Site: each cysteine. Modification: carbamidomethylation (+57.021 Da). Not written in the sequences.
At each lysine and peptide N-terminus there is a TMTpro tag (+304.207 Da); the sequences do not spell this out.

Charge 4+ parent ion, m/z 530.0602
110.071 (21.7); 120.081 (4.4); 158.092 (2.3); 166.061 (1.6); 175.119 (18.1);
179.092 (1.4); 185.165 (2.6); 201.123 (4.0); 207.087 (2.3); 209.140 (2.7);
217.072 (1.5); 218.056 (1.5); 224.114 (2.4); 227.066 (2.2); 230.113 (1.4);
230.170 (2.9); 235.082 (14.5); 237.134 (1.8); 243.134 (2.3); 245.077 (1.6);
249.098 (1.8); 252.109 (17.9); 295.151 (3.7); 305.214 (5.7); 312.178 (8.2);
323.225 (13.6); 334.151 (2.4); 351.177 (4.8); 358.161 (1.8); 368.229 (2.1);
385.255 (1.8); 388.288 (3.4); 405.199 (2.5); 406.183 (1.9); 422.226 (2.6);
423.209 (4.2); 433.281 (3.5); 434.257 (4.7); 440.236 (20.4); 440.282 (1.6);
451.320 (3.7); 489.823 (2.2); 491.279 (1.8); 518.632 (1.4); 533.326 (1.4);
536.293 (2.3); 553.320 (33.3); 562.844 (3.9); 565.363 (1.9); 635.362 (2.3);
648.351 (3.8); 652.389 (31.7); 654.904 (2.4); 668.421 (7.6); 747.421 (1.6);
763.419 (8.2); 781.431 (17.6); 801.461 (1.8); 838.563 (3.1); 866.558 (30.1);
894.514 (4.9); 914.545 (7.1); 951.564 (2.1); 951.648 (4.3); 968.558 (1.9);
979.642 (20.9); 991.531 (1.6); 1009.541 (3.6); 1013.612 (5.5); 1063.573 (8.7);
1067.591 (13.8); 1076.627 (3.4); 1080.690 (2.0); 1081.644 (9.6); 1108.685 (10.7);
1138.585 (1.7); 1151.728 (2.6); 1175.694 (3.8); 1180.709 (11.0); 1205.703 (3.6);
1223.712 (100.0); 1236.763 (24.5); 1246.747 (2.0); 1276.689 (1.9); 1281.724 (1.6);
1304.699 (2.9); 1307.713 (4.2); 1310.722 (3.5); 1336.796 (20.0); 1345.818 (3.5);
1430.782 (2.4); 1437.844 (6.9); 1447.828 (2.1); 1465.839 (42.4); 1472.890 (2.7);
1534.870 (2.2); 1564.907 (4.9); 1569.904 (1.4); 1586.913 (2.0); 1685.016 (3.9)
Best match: EKLEDLEVIQHR - very strong, 99%
Formula: C81[13C]14H159N21[15N]4O28; Precursor error: -1.0 ppm; Share of listed intensity explained: 63%; Source protein: Spectrin beta chain (Sptbn1, A6JQC5); Residues: 879-890; Organism: Rattus norvegicus; Order not fixed by the main ion series: none
Ion assignments: Imm-H (110.071), y1-NH3 (158.092), y1 (175.119), ED-H2O internal (227.066), LE internal (243.134), ED internal (245.077), y2-NH3 (295.151), whole tag (305.214), y2 (312.178), LED internal (358.161), y3-H2O (422.226), y3-NH3 (423.209), b1 (434.257), y3 (440.236), y4-NH3 (536.293), y4 (553.320), y5-NH3 (635.362), y5 (652.389), y6-H2O (763.419), y6 (781.431), a2 (838.563), b2 (866.558), y7 (894.514), a3 (951.648), b3 (979.642), y8-H2O (991.531), y8 (1009.541), a4 (1080.690), b4 (1108.685), y9 (1138.585), b5-H2O (1205.703), b5 (1223.712), b6 (1336.796), a7 (1437.844), b7-H2O (1447.828), b7 (1465.839), b8 (1564.907)

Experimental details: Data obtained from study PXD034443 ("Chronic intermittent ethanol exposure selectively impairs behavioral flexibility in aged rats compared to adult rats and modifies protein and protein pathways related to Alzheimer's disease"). Biological source: Rattus norvegicus. Sample conditions: material: hippocampus; time: young adult (8 weeks old at start); tmt mix: ethanol gavage and water gavage rats; fraction: 21. The digesting enzyme was trypsin. Instrument for these spectra: Q Exactive HF.